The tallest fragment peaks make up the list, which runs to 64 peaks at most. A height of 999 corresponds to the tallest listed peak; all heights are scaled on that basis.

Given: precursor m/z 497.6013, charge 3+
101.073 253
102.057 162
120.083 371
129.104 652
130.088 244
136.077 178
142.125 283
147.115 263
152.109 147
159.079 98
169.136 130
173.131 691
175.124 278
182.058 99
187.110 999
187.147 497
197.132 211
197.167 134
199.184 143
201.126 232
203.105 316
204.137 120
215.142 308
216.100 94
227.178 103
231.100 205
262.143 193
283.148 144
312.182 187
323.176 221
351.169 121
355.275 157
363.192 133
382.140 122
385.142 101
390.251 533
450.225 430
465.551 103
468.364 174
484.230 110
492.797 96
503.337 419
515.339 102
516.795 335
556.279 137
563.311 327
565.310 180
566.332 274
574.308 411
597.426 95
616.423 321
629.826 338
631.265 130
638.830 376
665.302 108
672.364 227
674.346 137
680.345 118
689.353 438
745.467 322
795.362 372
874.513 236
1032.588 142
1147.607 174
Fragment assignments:
175.124: y1
390.251: y3
503.337: y4
616.423: y5
745.467: y6
874.513: y7
1032.588: y9
516.795: y9^2
1147.607: y10
574.308: y10^2
638.830: y11^2
689.353: y12^2
215.142: b2
629.826: y11-H2O^2
680.345: y12-H2O^2
197.132: b2-H2O
187.147: a2
159.079: GT internal
173.131: IS-CO internal
199.184: LI-CO internal
201.126: IS internal
203.105: TE-CO internal
227.178: LI internal
231.100: TE internal
102.057: imm E
Match: LTEDGTEELISKR (prob. 0.99)
Elemental formula: C62H107N17O25; Calculated monoisotopic mass: 1489.7624 Da; Precursor mass error: +13.2 ppm; Share of listed intensity explained: 47%; Backbone bonds with an ion: 10 of 12; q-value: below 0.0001
Likely also present: KLLLQNSQLSTDK (3+, m/z 496.63): y1 147.115, y2 262.143, b3 355.275, y3 363.192, y4 450.225, b4 468.364, y5 563.311

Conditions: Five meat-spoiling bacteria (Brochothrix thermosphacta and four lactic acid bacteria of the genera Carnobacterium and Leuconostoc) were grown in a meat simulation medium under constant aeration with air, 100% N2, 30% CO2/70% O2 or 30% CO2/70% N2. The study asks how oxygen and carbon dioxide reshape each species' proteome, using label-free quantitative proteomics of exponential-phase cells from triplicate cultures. Experimental condition: material: bacterial cells; medium: meat simulation medium; time: exponential growth phase. Protease: trypsin. MS2 spectra: HCD, acquired on Q Exactive HF-X.